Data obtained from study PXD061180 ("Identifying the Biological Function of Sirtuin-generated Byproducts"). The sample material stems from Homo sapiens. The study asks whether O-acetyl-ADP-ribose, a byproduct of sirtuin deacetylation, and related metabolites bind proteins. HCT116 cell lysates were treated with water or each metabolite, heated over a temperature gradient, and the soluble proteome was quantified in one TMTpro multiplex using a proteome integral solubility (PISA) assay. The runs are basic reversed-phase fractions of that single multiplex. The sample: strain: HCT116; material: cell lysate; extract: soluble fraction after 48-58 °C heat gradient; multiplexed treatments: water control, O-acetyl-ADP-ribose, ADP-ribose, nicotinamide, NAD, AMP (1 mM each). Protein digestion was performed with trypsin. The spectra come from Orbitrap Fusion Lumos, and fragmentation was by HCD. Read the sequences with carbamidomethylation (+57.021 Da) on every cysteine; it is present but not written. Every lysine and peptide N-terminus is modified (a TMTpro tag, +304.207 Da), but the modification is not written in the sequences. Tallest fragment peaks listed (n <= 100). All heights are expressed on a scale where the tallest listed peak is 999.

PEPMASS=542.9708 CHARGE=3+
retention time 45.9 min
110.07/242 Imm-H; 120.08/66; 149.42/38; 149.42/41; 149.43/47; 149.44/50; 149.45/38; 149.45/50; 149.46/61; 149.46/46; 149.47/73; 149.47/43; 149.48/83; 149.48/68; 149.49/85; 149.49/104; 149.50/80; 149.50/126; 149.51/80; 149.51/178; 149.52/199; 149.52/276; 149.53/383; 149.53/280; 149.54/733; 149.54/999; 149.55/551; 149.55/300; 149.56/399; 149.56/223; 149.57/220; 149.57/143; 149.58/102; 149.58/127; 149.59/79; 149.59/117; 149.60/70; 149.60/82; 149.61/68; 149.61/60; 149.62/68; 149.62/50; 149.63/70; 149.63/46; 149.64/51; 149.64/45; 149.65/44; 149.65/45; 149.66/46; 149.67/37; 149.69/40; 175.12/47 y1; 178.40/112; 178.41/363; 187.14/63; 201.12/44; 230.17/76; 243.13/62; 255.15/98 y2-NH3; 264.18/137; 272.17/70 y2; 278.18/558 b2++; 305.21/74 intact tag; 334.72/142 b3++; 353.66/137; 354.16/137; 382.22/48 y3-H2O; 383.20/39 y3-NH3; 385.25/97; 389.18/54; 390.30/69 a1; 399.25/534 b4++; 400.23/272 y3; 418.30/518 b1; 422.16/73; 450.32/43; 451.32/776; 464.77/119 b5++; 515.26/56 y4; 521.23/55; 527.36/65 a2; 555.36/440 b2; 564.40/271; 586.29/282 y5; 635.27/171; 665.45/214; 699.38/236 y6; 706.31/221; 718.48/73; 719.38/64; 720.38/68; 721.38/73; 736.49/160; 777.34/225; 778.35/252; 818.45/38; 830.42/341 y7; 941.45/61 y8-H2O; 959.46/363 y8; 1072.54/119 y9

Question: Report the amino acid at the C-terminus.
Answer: It is arginine (R).

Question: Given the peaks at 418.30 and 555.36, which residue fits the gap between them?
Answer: The difference is 137.06, which corresponds to histidine (H), residue mass 137.06.

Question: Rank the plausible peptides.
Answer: LHLEMLADQPR
Conf.: very strong, 99%
Competing matches: none

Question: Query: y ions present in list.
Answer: y1, y2, y3, y4, y5, y6, y7, y8 and y9.